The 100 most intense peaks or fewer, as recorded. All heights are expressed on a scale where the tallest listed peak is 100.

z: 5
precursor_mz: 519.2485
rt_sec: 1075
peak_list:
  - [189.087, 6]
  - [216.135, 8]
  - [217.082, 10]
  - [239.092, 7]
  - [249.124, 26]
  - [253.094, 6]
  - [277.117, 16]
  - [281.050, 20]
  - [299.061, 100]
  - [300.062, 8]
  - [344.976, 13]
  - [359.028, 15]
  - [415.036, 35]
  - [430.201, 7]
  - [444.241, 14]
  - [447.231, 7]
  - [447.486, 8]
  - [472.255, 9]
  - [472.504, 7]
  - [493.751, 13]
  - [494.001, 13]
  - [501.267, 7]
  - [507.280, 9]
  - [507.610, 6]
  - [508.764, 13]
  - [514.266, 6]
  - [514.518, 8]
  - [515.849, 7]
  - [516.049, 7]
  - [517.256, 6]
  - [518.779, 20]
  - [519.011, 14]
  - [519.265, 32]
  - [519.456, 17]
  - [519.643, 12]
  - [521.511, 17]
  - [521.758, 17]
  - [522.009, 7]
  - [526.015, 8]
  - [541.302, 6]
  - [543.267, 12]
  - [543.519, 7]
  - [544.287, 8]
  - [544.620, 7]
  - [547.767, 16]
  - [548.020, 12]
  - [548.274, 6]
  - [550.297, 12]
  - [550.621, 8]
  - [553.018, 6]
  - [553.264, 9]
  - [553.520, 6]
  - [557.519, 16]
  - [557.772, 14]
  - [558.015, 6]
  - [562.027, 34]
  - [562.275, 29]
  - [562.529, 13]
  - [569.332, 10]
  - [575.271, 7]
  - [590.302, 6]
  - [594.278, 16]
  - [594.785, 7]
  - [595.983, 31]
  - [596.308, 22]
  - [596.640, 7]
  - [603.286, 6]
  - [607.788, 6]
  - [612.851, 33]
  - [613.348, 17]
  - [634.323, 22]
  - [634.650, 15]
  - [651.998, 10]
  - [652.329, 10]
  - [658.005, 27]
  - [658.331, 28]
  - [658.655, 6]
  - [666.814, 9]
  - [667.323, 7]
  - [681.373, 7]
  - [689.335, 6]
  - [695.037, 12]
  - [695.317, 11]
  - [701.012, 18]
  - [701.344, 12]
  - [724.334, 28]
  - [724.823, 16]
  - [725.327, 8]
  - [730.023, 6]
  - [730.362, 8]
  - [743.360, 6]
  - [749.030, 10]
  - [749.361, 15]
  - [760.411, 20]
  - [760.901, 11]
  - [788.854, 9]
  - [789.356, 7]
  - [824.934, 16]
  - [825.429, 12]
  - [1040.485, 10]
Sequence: AERIAYQRNDDDEEEAARERR
ID confidence: 90%
Modified residues: none
Theoretical neutral mass: 2591.2073 Da
Error: -0.4 ppm
Cleavages seen: 5 of 20
Protein's organism: Homo sapiens
Order not fixed by the main ion series: A1-A5, Y6-D11, E15-R21
Ions assigned: 444.241 y7++, 508.764 y8++, 541.302 b5, 666.814 b11++, 724.334 b12++, 788.854 b13++, 543.267 b9-NH3++, 515.849 p-NH3^5, 516.049 p-NH3^5 isotope, 789.356 b13++ isotope

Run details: organism=Homo sapiens. Experimental condition: material: blood serum; clinical group: healthy; extract: endogenous peptides (below 10 kDa ultrafiltrate, C18 desalted). A protease was not used on the sample before the peptides were measured. Mass spectrometer: Q Exactive HF.